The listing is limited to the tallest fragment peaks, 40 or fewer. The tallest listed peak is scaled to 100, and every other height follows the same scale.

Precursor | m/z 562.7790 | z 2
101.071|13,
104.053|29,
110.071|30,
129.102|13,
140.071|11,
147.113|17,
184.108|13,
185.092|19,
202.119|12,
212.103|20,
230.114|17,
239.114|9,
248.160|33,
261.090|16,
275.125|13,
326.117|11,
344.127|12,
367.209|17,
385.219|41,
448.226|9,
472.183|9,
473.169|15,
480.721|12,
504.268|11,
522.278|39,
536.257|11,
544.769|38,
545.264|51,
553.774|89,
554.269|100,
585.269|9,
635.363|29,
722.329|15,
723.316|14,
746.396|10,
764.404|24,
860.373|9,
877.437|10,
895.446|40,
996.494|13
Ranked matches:
1) QTMEIHHTK: near certain, 99%
Molecular formula: C47H77N15O15S; Calculated monoisotopic mass: 1123.5444 Da; Mass error: -0.9 ppm; Bonds covered: 8 of 8; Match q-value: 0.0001; Observed mass: 1123.543 Da
What each peak is:
| m/z | ion |
|---|---|
| 101.071 | a1 |
| 104.053 | imm. M |
| 110.071 | imm. H |
| 129.102 | y1-H2O |
| 147.113 | y1 |
| 202.119 | a2 |
| 212.103 | b2-H2O |
| 230.114 | b2 |
| 239.114 | int HT |
| 248.160 | y2 |
| 261.090 | int ME |
| 275.125 | int HH |
| 344.127 | b3-NH3 |
| 367.209 | y3-H2O |
| 385.219 | y3 |
| 448.226 | y7++ |
| 472.183 | b4-H2O |
| 473.169 | b4-NH3 |
| 480.721 | b8-H2O++ |
| 504.268 | y4-H2O |
| 522.278 | y4 |
| 553.774 | precursor-H2O++ |
| 554.269 | precursor-NH3++ |
| 585.269 | b5-H2O |
| 635.363 | y5 |
| 722.329 | b6-H2O |
| 723.316 | b6-NH3 |
| 746.396 | y6-H2O |
| 764.404 | y6 |
| 860.373 | b7-NH3 |
| 877.437 | y7-H2O |
| 895.446 | y7 |
| 996.494 | y8 |

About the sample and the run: The protease used was trypsin. Fragmentation by HCD; spectra measured on Orbitrap Exploris 480.